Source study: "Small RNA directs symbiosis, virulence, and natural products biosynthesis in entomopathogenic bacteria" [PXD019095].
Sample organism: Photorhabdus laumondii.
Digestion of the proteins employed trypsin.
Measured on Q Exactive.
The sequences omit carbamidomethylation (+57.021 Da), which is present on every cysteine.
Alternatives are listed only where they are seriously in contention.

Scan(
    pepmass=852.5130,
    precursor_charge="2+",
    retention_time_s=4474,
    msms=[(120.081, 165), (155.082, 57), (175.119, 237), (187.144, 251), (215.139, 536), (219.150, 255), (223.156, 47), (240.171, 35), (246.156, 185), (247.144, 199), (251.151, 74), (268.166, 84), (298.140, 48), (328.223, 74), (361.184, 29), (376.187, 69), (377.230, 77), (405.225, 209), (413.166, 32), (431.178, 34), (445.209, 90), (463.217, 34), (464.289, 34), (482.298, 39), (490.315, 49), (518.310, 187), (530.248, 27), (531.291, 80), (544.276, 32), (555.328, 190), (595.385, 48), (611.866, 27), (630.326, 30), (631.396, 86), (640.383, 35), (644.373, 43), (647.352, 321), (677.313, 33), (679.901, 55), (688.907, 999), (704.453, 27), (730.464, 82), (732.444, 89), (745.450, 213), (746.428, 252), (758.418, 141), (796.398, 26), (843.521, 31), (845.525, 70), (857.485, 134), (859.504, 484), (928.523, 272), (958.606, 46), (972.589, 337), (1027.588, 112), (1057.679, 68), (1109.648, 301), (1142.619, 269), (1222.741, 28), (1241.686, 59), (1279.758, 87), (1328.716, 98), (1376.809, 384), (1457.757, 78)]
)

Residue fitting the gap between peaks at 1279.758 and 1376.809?
The match is proline (P): gap 97.051, residue mass 97.053.

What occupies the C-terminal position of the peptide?
Arginine, i.e. R.

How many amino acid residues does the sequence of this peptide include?
The peptide has 15 residues.

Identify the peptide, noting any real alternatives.
1. TLLPGLHIIVPFIDR - 0.99

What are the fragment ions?
mz,ion
120.081,imm. F
155.082,internal PG
175.119,y1+
187.144,a2+
215.139,b2+
223.156,internal LH-CO
251.151,internal LH
268.166,internal LPG
328.223,b3+
405.225,internal PGLH
464.289,b5-H2O+
482.298,b5+
518.310,internal PGLHI
555.328,y9++
595.385,b6+
611.866,y10++
630.326,y5-NH3+
631.396,internal PGLHII
640.383,y11++
647.352,y5+
679.901,y12-H2O++
688.907,y12++
704.453,a7+
732.444,b7+
745.450,y13++
746.428,y6+
845.525,b8+
859.504,y7+
958.606,b9+
972.589,y8+
1057.679,b10+
1109.648,y9+
1222.741,y10+
1279.758,y11+
1376.809,y12+
Likely also present: FVESVDVAVNLGIDAR (2+), giving y2+ 246.156, b2+ 247.144, y3+ 361.184, b3+ 376.187, b4+ 463.217, y5+ 531.291, y6+ 644.373, b6+ 677.313, y7+ 758.418, y8+ 857.485, y9+ 928.523, y10+ 1027.588, y11+ 1142.619, y12+ 1241.686, y13+ 1328.716, y14+ 1457.757